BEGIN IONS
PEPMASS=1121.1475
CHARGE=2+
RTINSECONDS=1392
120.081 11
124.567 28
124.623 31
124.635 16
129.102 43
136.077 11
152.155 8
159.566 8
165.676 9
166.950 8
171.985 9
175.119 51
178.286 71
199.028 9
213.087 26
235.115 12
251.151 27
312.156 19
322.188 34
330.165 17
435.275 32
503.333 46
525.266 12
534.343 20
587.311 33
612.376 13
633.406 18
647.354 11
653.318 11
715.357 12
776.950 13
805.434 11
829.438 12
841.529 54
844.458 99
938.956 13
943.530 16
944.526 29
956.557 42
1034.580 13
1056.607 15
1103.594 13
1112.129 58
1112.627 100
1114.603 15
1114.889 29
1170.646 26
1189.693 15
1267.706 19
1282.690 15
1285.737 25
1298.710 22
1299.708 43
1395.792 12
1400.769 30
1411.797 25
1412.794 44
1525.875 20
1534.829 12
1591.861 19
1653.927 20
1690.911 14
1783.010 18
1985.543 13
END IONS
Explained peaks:
175.12: y1
251.15: b2
322.19: b3
435.28: b4
534.34: b5
633.41: b6
841.53: y7
956.56: y8
1112.63: precursor-NH3(2+)
1285.74: b13
1400.77: b14
1534.83: y14-NH3
1591.86: y15-NH3
1690.91: y16-NH3
Top candidate: LHALVVGPGLGRDDLLLNNVR
Certainty: 90%
Other candidates: none found
PTMs: none
Chemical formula: C99H169N31O28
Monoisotopic mass: 2240.2753 Da
Mass error: +2.3 ppm
Intensity explained: 30%
Organism: Mus musculus
Neutral mass: 2240.280 Da
Residues the ladder does not order: L1-H2, G7-D13, L15-V20

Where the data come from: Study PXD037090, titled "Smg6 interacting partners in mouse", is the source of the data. Origin (species): Mus musculus. The digestion used trypsin. Recorded with HCD fragmentation (instrument: LTQ Orbitrap Elite).